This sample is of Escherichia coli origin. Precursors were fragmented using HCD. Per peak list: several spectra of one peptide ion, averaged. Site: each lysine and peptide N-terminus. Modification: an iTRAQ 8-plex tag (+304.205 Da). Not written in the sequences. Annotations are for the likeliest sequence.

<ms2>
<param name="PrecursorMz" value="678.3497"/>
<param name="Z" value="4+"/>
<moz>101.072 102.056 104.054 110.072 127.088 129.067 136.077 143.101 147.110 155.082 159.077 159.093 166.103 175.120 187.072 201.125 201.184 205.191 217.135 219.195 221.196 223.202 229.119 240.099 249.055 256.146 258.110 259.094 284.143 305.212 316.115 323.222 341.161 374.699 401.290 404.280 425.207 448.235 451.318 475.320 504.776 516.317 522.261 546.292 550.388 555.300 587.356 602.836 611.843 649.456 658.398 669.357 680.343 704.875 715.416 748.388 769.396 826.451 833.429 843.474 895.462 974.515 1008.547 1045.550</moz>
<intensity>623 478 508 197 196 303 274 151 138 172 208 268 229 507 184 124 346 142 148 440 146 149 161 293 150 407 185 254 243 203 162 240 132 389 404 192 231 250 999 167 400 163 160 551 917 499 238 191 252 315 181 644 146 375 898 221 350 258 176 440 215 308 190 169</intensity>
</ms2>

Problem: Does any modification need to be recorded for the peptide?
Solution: Affirmative: deamidation on N9.

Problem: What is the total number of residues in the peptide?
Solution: Residue count: 22.

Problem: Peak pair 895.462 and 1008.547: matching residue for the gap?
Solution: The residue matching the gap of 113.085 is leucine or isoleucine (L/I), residue mass 113.084.

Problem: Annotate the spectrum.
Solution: 101.072 [imm. Q], 102.056 [imm. E], 104.054 [imm. M], 129.067 [int(GA)], 159.077 [int(N(deam)A-CO)], 175.120 [y1], 187.072 [int(N(deam)A)], 201.125 [int(LN(deam)-CO)], 229.119 [int(LN(deam))], 240.099 [int(EQ-H2O)], 258.110 [int(EQ)], 305.212 [tag ion], 316.115 [int(N(deam)AE)], 374.699 [b4++], 401.290 [y3], 448.235 [b5++], 504.776 [b6++], 516.317 [y4], 546.292 [b7-H2O++], 555.300 [b7++], 587.356 [y5], 602.836 [b8-H2O++], 611.843 [b8++], 658.398 [y6], 669.357 [b9++], 704.875 [b10++], 715.416 [y7], 748.388 [b4], 769.396 [b11++], 826.451 [y8-NH3], 833.429 [b12++], 843.474 [y8], 895.462 [b5], 974.515 [y9], 1008.547 [b6], 1045.550 [y10]

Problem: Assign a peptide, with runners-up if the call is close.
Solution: RGDDFITLN(deam)AEQAMQGAADILR
Assignment confidence: 99%

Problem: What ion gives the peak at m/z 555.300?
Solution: m/z 555.300, ion b7++, the first 7 residues (RGDDFIT), charge 2+.

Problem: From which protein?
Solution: NADH-quinone oxidoreductase subunit G (nuoG, P33602), residues 286 to 307.

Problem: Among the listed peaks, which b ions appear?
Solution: b4, b5, b6, b7, b8, b9, b10, b11 and b12.

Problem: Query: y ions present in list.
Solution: y1, y3, y4, y5, y6, y7, y8, y9 and y10.